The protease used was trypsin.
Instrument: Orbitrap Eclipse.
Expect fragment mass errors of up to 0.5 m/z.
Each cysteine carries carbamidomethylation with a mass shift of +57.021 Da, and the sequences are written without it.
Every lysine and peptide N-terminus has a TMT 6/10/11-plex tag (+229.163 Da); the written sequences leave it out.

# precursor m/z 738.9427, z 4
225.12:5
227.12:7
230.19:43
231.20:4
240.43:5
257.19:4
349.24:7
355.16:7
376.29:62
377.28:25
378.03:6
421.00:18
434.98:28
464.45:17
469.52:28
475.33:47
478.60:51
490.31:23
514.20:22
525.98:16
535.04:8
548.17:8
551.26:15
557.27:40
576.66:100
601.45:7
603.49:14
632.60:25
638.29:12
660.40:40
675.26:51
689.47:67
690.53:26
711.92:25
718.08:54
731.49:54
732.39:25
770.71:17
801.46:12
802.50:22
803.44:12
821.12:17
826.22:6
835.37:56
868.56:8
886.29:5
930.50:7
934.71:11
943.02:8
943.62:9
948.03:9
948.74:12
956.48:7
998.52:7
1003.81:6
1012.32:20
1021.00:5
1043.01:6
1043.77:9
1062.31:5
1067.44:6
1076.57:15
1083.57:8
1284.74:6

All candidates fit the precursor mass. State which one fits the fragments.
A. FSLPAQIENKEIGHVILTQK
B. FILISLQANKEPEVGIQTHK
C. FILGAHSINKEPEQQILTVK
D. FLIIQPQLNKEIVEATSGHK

The peptide is FILGAHSINKEPEQQILTVK (C). Per candidate, the matched b and y ions number 9 for A, 7 for B, 29 for C and 10 for D.

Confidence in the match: very strong
Annotated peaks:
  349.24 a1
  376.29 y1
  434.98 b6++
  475.33 y2
  478.60 b7++
  490.31 b2
  514.20 b10+++
  535.04 b8++
  557.27 b11+++
  603.49 b3
  632.60 b13+++
  660.40 b4
  675.26 b14+++
  689.47 y4
  690.53 y4 isotope
  718.08 b15+++
  731.49 b5
  732.39 b5 isotope
  770.71 b10++
  802.50 y5
  803.44 y5 isotope
  835.37 b11++
  868.56 b6
  886.29 y11++
  930.50 y6
  943.02 y12++
  948.03 b13++
  1012.32 b14++
  1043.01 y14++
  1076.57 b15++
  1284.74 y9